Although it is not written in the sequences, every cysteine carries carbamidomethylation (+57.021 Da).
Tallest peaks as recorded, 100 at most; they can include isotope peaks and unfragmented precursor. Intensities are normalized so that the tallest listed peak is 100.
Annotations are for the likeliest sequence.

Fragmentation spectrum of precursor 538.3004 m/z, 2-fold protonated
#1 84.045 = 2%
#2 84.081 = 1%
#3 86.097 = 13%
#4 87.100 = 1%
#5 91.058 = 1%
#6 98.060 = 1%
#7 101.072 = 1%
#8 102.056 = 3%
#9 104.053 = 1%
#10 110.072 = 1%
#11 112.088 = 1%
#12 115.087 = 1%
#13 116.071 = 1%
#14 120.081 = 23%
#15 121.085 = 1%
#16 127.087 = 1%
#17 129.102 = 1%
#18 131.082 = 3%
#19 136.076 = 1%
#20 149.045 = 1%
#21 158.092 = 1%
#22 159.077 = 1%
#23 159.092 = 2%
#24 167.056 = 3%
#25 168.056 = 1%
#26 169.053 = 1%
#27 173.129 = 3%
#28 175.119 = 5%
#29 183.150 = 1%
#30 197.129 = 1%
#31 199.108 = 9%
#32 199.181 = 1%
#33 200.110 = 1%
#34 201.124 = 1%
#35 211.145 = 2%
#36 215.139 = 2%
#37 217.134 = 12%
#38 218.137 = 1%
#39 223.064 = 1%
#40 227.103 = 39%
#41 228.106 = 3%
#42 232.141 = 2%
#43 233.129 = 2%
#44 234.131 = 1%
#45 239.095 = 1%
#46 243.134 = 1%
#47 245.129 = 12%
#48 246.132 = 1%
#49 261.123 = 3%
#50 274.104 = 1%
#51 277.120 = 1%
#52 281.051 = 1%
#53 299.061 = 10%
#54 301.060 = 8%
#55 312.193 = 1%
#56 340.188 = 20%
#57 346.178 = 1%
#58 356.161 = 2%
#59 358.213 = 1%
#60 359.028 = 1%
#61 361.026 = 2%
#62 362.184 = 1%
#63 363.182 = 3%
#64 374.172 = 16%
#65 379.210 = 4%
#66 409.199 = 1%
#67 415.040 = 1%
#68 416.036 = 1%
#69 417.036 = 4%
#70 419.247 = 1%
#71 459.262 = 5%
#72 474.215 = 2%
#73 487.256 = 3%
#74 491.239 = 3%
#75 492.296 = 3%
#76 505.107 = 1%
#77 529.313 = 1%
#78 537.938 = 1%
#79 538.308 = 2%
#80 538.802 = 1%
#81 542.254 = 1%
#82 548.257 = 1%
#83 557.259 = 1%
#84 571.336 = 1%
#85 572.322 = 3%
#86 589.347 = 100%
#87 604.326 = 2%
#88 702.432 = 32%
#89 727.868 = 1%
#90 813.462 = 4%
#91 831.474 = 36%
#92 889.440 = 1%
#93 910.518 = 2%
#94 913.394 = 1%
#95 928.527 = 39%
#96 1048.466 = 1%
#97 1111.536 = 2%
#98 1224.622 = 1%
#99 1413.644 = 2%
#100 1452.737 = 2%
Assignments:
imm E-H2O 84.05
imm L/I 86.10
imm L/I M+1 87.10
imm E 102.06
imm R-NH3 112.09
imm F 120.08
imm F M+1 121.09
y1-NH3 158.09
y1 175.12
internal LP-CO 183.15
internal PE-CO 199.11
internal PE-CO M+1 200.11
internal LP 211.15
internal EL-CO 215.14
a2 217.13
a2 M+1 218.14
internal PE 227.10
internal PE M+1 228.11
y2 232.14
internal EL 243.13
b2 245.13
b2 M+1 246.13
internal PEL 340.19
a3 346.18
b3-H2O 356.16
internal PLF 358.21
y3-NH3 362.18
b3 374.17
y3 379.21
a4 459.26
b4 487.26
y4 492.30
y5-NH3 572.32
y5 589.35
y6 702.43
y7-H2O 813.46
y7 831.47
y8-H2O 910.52
y8 928.53
Candidate sequences: {"FPELPLFGR": "99%"}
Monoisotopic mass: 1074.5862 Da
Precursor error: +0.0 ppm
Observed mass: 1074.586 Da
Residues the ladder does not order: none

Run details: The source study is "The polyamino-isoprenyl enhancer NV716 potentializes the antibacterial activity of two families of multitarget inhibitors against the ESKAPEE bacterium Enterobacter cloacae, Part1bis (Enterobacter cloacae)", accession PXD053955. Species: Enterobacter cloacae. The sample: strain: ATCC 23355; material: cell lysate; extract: streptavidin enrichment of click-labelled proteins. The peptides come from proteins digested with trypsin. Instrument: Q Exactive Plus. Where isotope peaks gave a fragment's charge, it was converted to its singly charged m/z.